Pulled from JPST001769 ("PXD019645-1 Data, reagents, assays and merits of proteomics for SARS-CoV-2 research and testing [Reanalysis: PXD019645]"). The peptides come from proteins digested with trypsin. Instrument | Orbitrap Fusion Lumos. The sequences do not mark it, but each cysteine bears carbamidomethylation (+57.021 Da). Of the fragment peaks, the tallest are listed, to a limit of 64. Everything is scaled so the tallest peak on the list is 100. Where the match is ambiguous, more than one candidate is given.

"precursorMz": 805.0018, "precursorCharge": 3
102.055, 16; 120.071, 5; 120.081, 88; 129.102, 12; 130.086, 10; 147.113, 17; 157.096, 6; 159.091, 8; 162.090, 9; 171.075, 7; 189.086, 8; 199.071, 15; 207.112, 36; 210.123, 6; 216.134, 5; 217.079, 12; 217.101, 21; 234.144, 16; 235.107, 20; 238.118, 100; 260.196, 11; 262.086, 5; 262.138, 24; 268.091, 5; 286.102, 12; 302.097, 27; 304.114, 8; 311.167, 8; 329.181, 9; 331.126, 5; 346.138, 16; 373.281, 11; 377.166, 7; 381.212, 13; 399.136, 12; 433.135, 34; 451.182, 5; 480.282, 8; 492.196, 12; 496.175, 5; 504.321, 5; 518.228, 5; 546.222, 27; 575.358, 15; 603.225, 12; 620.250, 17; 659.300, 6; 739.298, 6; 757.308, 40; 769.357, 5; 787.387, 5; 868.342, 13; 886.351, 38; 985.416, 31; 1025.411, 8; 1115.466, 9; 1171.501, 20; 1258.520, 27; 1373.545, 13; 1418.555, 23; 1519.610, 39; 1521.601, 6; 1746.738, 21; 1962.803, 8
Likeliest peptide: FSESSEGGITCSWVEHQDDDK 99%
PTMs: only the fixed ones
Elemental formula: C100H145N27O41S
Monoisotopic mass: 2411.9812 Da
Precursor mass error: +1.0 ppm
Matched intensity: 64%
Bonds covered: 16 of 20
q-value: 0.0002
Precursor neutral mass: 2411.984 Da
Residues the ladder does not order: F1-S2, S5-E6, G7-I9
What each peak is: y(1) (147.113), y(2) (262.138), y(3) (377.166), y(3)++ (189.086), y(4) (492.196), y(5) (620.250), y(6) (757.308), y(7) (886.351), y(8) (985.416), y(9) (1171.501), y(10) (1258.520), y(11) (1418.555), y(12) (1519.610), y(15) (1746.738), y(17) (1962.803), y(18)++ (1025.411), b(2) (235.107), b(4) (451.182), y(1)-H2O (129.102), y(1)-NH3 (130.086), y(5)-NH3 (603.225), y(6)-H2O (739.298), y(7)-H2O (868.342), b(2)-H2O (217.101), b(3)-H2O (346.138), a(2) (207.112), internal SE-H2O (199.071), internal SE (217.079), internal TC (262.086), internal SES-H2O (286.102), internal SES (304.114), internal GGIT (329.181), internal SEGG (331.126), internal HQDD (496.175), imm(E) (102.055), imm(F) (120.081), imm(W) (159.091)